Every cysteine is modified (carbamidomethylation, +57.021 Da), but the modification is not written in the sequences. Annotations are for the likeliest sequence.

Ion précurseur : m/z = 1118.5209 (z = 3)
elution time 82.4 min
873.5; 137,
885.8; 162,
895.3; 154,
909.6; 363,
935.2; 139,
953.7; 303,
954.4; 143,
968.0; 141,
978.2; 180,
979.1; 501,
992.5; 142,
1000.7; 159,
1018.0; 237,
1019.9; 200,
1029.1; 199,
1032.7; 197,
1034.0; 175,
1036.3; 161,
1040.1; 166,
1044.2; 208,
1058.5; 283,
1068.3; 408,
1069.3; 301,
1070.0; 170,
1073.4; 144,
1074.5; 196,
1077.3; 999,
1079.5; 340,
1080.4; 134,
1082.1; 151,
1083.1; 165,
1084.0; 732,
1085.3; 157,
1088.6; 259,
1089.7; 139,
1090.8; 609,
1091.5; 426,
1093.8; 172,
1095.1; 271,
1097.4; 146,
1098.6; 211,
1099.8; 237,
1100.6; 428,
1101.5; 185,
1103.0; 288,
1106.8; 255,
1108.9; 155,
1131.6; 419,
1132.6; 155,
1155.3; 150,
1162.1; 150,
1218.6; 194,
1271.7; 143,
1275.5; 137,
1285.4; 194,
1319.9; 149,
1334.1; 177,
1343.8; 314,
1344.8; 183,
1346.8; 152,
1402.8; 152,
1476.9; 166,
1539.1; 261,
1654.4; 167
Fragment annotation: 1131.6 = y9; 1218.6 = y10 +S; 1343.8 = y24++; 1155.3 = b11; 953.7 = b18++; 1018.0 = b19++ +E; 1068.3 = b20++ +T; 1346.8 = b25++; 1132.6 = y9 13C
First choice: NYSSTDGEDDARPLADVVETSPQMLLECLK
Assignment confidence: good
PTMs: only the fixed ones
Elemental formula: C140H225N37O54S2
Monoisotopic mass: 3352.5439 Da
Cleavages seen: 7 of 29
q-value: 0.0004
Measured neutral mass: 3352.541 Da
Order not fixed by the main ion series: N1-D6, G7-A11, R12-V18, P22-L25, L26-K30

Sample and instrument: The protease here was trypsin. Peptide fragmentation: CID. Expect fragment mass errors of up to 0.5 m/z.